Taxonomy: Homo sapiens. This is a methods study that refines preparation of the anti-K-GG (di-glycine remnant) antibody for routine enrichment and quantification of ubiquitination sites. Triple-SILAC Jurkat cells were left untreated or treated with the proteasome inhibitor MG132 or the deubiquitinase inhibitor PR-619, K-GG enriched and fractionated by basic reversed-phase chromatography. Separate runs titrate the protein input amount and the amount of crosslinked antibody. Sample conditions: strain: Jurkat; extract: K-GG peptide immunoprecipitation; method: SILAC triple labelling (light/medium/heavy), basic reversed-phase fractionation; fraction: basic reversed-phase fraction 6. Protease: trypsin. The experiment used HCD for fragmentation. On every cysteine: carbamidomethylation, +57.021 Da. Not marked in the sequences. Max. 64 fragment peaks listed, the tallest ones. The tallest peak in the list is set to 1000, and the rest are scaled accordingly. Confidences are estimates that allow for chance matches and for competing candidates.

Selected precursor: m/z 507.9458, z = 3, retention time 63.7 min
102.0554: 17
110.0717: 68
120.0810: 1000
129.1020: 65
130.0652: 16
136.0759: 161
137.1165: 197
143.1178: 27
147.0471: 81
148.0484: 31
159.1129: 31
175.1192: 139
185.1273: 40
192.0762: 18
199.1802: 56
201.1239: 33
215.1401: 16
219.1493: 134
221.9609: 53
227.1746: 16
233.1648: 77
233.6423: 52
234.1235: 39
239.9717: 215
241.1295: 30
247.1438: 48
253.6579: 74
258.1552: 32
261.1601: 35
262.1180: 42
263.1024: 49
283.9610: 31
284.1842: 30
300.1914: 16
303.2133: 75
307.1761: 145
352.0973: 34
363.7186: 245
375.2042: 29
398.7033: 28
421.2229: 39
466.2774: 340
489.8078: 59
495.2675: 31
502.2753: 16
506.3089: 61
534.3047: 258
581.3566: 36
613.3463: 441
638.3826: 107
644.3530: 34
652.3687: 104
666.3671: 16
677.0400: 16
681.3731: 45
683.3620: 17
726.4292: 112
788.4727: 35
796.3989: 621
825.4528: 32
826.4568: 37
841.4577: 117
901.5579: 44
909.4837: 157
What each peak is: [(175.1192, "y1 +R"), (303.2133, "y2 +K"), (466.2774, "y3 +Y"), (233.6423, "y3^2"), (613.3463, "y4 +F"), (307.1761, "y4^2"), (726.4292, "y5 +L"), (363.7186, "y5^2"), (841.4577, "y6 +D"), (258.1552, "b2 +TR"), (421.2229, "b3 +Y"), (534.3047, "b4 +I"), (681.3731, "b5 +F"), (796.3989, "b6 +D"), (398.7033, "b6^2"), (909.4837, "b7 +L"), (241.1295, "b2-17"), (506.3089, "a4"), (502.2753, "precursor-17^3"), (233.1648, "int. IF-28"), (261.1601, "int. IF"), (263.1024, "int. FD"), (120.0810, "F immonium"), (136.0759, "Y immonium")]
Ranking:
* TRYIFDLFYKR	firm, 99%
Chemical formula: C74H108N18O17
Calculated mass: 1520.8140 Da
Mass error: +1.0 ppm
Intensity explained: 68%
Bond coverage: 9 of 10
Protein match: Protein BUD31 homolog (BUD31, P41223)
Organism: Homo sapiens
Measured neutral mass: 1520.816 Da
Stretches of unproven order: T1-R2